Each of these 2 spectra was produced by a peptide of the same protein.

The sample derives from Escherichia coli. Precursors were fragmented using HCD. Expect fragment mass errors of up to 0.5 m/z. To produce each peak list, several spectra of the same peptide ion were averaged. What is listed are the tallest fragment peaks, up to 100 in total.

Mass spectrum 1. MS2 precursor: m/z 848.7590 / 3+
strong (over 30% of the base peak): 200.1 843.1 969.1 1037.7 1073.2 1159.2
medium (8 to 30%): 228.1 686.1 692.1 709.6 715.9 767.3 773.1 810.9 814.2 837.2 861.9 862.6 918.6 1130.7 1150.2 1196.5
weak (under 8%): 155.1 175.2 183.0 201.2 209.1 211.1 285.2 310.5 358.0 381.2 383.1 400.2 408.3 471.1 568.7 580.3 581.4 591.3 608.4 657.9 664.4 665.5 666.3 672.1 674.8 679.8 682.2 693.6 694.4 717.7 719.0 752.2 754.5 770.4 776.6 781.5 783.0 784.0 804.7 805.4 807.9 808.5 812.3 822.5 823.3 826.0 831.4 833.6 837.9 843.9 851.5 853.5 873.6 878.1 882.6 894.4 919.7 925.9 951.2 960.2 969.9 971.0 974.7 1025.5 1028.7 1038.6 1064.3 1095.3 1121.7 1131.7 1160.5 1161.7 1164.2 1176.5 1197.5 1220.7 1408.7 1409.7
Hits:
1. NIGDAHTIGTRPDNGMLSLGVSYR (confidence 0.99)
Fragment assignments:
175.2: y1+
200.1: a2+
211.1: b2-NH3+
228.1: b2+
400.2: b4+
581.4: y5+
591.3: b6-NH3+
608.4: b6+
694.4: y6+
715.9: y20+++
767.3: y22-H2O+++
773.1: y22+++
781.5: y7+
810.9: y23+++
826.0: b16++
833.6: y15++
843.1: prec-H2O+++
861.9: y16++
882.6: b17++
894.4: y8+
918.6: y17++
969.1: y18++
1025.5: y9+
1037.7: y19++
1073.2: y20++
1130.7: y21++
1150.2: y22-H2O++
1159.2: y22++
1196.5: y11+
1197.5: y11+ M+1
1408.7: y13+
1409.7: y13+ M+1

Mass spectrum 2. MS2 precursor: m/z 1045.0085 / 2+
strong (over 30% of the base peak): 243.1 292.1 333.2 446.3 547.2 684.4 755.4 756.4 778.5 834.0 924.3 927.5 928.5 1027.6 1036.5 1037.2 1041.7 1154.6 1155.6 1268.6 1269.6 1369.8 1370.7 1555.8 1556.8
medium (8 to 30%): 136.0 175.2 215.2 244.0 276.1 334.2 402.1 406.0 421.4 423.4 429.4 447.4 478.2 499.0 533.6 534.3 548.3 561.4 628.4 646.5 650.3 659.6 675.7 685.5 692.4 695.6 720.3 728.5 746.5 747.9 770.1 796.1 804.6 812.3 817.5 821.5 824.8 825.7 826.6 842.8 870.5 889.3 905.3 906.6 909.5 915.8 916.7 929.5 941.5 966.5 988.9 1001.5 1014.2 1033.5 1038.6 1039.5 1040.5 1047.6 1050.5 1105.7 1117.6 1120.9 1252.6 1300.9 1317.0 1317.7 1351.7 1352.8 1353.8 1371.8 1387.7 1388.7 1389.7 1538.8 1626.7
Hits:
1. LEYQWTNNIGDAHTIGTR (confidence 0.99)
Fragment assignments:
136.0: immonium Y
175.2: y1+
215.2: a2+
243.1: b2+
276.1: y2+
333.2: y3+
446.3: y4+
447.4: y4+ M+1
534.3: b4+
547.2: y5+
548.3: y5+ M+1
684.4: y6+
692.4: a5+
720.3: b5+
755.4: y7+
778.5: y14++
821.5: b6+
870.5: y8+
924.3: y16++
927.5: y9+
928.5: y9+ M+1
1036.5: prec-H2O++
1040.5: y10+
1154.6: y11+
1268.6: y12+
1317.7: b11-NH3+
1369.8: y13+
1370.7: y13+ M+1
1388.7: b12-NH3+
1389.7: b12-NH3+ M+1
1538.8: y14-NH3+
1555.8: y14+
1556.8: y14+ M+1
1626.7: b14-NH3+

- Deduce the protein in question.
  Outer membrane protein A (ompA, P0A910).

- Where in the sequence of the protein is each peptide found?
  LEYQWTNNIGDAHTIGTR (160-177), NIGDAHTIGTRPDNGMLSLGVSYR (167-190).

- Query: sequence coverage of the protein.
  Of 346 residues, they cover 31 (9%).